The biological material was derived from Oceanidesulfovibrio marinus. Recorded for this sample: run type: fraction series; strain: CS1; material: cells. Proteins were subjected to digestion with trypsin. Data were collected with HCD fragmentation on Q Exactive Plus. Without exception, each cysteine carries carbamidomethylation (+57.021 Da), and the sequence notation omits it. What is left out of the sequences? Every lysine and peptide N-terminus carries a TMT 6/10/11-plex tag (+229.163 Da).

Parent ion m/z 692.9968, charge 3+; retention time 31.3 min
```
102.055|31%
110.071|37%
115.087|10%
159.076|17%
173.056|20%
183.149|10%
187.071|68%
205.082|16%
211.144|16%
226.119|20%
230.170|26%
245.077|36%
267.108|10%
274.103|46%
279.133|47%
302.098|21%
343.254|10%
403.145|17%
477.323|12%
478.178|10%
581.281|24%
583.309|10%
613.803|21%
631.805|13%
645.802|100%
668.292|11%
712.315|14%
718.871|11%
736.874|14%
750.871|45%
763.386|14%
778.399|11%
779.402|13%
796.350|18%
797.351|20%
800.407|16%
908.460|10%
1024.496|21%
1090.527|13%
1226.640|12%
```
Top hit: GM[+15.9949]YDLAQHEPLVTGDEG
Posterior probability: 0.90
Modified residues: oxidation on M2
Chemical formula: C86[13C]4H138N21[15N]O32S
Monoisotopic mass: 2075.9673 Da
Mass error: +0.6 ppm
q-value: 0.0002
Protein's organism: Oceanidesulfovibrio marinus
Residues whose order the peaks leave open: G1-D4, L5-Q7, P10-L11, T13-D15, E16-G17
Identified fragments: 102.055 imm E, 110.071 imm H, 159.076 int TG, 173.056 int GD, 183.149 int PL-CO, 187.071 y2-H2O, 205.082 y2, 211.144 int PL, 230.170 intact tag, 245.077 int DE, 267.108 int HE, 274.103 int TGD, 302.098 y3-H2O, 403.145 int TGDE, 478.178 y5, 581.281 b8++, 583.309 int PLVTGD, 645.802 b9++, 712.315 b4, 750.871 b11++, 800.407 b12++, 1024.496 b7